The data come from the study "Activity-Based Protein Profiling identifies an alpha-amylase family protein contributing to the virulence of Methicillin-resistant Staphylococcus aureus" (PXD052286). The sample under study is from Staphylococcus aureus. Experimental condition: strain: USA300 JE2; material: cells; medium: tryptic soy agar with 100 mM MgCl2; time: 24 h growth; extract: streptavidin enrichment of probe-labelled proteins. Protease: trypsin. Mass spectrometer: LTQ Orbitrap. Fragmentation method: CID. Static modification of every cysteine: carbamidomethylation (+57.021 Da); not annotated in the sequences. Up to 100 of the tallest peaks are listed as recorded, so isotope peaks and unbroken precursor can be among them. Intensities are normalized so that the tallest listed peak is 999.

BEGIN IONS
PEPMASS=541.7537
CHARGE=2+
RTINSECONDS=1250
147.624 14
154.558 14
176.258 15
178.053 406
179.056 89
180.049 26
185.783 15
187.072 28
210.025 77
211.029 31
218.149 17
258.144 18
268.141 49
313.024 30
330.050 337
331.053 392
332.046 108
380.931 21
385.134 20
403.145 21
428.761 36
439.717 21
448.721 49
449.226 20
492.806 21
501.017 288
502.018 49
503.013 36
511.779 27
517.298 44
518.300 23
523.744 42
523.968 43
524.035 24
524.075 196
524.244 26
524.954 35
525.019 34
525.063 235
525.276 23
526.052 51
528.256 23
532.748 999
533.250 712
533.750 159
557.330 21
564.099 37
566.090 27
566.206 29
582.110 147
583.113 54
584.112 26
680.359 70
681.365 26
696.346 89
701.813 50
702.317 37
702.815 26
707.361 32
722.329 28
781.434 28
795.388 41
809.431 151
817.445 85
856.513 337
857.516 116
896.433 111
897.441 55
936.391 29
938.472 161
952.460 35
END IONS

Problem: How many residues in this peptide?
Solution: Peptide length = 10 residues.

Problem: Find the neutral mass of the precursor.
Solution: 1081.493 Da, obtained as 2 × (m/z − 1.00728).

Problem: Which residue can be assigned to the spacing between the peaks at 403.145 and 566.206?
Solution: For a gap of 163.061, the match is tyrosine (Y), with residue mass 163.063.

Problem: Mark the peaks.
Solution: {"218.149": "y2+", "517.298": "y5+", "680.359": "y6+", "795.388": "y7+", "896.433": "y8+", "448.721": "y8++", "187.072": "b2+", "403.145": "b4+", "566.206": "b5+", "936.391": "b9+", "439.717": "y8-H2O++", "385.134": "b4-H2O+", "532.748": "precursor-H2O++", "449.226": "y8++ iso1", "518.300": "y5+ iso1", "533.250": "precursor-H2O++ iso1", "533.750": "precursor-H2O++ iso2", "681.365": "y6+ iso1", "897.441": "y8+ iso1"}

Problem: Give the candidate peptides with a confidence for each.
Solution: {"ADTDYADIAK": "99%"}

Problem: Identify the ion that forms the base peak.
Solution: At m/z 532.748: precursor-H2O++, corresponding to the whole peptide after loss of water.

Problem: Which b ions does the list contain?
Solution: b2, b4, b5 and b9.

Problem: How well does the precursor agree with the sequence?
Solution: The m/z should be 541.7537 in theory, so the error is +0.1 ppm.

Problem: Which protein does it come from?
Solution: Aldehyde-alcohol dehydrogenase (adhE, A0A811I4C6), residues 776 to 785 (not unique: other genes encoding it, 6).